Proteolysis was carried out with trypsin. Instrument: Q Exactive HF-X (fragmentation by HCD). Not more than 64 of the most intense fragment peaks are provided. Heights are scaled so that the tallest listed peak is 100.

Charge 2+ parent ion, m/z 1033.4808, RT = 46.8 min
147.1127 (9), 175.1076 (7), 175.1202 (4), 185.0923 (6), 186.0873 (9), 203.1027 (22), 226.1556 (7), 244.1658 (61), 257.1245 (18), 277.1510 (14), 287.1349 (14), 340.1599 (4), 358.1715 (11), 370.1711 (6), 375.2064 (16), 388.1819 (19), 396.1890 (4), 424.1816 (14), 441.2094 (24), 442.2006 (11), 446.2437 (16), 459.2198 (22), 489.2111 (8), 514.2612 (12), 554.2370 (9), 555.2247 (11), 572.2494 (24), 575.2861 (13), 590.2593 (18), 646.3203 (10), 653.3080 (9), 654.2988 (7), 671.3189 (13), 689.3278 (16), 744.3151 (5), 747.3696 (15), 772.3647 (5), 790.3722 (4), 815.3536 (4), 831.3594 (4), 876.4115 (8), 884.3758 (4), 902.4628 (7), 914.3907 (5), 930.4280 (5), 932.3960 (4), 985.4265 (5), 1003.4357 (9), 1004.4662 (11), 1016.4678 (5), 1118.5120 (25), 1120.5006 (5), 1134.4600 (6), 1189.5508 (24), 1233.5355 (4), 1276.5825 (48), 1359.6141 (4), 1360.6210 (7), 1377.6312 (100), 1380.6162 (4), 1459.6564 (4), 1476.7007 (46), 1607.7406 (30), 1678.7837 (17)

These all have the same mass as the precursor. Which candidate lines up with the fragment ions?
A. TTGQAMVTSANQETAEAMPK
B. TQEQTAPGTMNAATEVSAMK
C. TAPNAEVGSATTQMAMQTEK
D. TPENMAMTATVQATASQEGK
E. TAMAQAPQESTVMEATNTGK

Answer: A, TTGQAMVTSANQETAEAMPK. Ion types: b and y; matched: 22 for A, 2 for B, 2 for C, 4 for D and 2 for E.

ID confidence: confident
Matched peaks: 1377.6312 is y13; 244.1658 is y2; 1276.5825 is y12; 1476.7007 is y14; 1607.7406 is y15; 1118.5120 is y10; 572.2494 is b6-H2O; 441.2094 is b5-H2O; 1189.5508 is y11; 203.1027 is b2; 459.2198 is b5; 388.1819 is b4; 257.1245 is internal GQA; 590.2593 is b6; 1678.7837 is y16; 446.2437 is y4; 375.2064 is y3; 689.3278 is b7; 747.3696 is y7; 287.1349 is internal TGQ; 575.2861 is y5; 671.3189 is b7-H2O; 358.1715 is internal TGQA; 1004.4662 is y9; 646.3203 is y6; 186.0873 is internal GQ; 147.1127 is y1; 876.4115 is y8; 226.1556 is y2-H2O; 175.1076 is a2; 370.1711 is b4-H2O; 185.0923 is b2-H2O; 772.3647 is b8-H2O; 930.4280 is b10-H2O; 790.3722 is b8; 1359.6141 is y13-H2O